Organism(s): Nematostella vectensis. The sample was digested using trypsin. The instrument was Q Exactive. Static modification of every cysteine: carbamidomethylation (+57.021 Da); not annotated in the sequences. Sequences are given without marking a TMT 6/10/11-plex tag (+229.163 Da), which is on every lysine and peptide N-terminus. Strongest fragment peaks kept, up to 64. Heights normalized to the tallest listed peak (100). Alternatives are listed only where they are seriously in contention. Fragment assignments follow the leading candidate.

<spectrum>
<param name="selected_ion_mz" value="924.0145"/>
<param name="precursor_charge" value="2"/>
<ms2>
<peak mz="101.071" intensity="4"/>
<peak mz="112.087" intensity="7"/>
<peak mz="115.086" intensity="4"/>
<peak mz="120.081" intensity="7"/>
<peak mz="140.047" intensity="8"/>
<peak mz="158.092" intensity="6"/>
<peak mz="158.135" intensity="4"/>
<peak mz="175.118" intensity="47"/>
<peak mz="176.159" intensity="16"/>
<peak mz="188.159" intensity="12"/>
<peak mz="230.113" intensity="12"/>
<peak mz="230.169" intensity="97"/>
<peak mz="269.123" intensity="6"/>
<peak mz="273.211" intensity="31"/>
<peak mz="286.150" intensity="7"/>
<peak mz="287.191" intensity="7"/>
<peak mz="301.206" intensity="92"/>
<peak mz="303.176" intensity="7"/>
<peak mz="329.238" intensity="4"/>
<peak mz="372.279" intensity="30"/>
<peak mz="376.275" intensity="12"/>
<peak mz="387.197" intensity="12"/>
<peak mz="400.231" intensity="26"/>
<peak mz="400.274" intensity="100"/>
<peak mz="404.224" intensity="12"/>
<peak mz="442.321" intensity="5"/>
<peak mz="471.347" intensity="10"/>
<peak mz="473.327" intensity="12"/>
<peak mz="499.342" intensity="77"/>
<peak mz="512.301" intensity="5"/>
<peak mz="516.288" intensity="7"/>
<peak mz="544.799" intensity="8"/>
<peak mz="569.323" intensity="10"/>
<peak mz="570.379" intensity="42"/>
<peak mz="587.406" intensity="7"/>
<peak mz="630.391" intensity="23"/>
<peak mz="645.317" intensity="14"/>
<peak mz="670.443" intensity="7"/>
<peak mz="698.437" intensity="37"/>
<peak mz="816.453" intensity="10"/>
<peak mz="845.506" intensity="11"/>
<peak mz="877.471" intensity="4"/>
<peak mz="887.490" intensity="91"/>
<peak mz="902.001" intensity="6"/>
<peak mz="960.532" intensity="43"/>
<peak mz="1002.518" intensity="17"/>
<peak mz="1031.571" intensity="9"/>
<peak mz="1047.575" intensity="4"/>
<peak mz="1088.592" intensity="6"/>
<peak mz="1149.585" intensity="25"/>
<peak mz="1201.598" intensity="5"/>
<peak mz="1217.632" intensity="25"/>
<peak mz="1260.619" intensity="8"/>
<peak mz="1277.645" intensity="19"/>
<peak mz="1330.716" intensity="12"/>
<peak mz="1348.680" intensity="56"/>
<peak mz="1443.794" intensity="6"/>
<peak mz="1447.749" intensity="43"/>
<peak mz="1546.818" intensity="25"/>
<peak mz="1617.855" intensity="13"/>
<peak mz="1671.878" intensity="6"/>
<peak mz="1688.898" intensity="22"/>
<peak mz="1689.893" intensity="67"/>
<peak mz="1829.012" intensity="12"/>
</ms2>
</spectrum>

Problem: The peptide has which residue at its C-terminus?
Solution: Arginine (R).

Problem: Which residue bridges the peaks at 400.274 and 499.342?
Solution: Peak-to-peak difference 99.068; matches valine (V), residue mass 99.068.

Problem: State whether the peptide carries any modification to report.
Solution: No, none.

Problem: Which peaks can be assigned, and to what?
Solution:
y1+: 175.118
y2+: 303.176
y3+: 404.224
y5+: 630.391
y7+: 816.453
y8+: 887.490
y9+: 1002.518
y10+: 1149.585
y11+: 1277.645
y12+: 1348.680
y13+: 1447.749
y14+: 1546.818
b1+: 301.206
b2+: 400.274
b3+: 499.342
b4+: 570.379
b5+: 698.437
b6+: 845.506
b7+: 960.532
b8+: 1031.571
b9+: 1088.592
b10+: 1217.632
b11+: 1330.716
b12+: 1443.794
y1-NH3+: 158.092
y2-NH3+: 286.150
y3-NH3+: 387.197
y11-NH3+: 1260.619
a1+: 273.211
a2+: 372.279
a3+: 471.347
a5+: 670.443
int. TQ: 230.113
imm. Q: 101.071
imm. R-NH3: 112.087
imm. F: 120.081
tag ion: 230.169

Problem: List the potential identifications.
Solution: AVVAQFDAGELITQR
Conf.: 99%

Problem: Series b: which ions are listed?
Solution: b1, b2, b3, b4, b5, b6, b7, b8, b9, b10, b11 and b12.

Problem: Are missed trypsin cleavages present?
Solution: None.

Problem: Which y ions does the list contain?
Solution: y1, y2, y3, y5, y7, y8, y9, y10, y11, y12, y13 and y14.

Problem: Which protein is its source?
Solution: Prohibitin (NEMVEDRAFT_v1g177481, A7RG85), residues 129 to 143.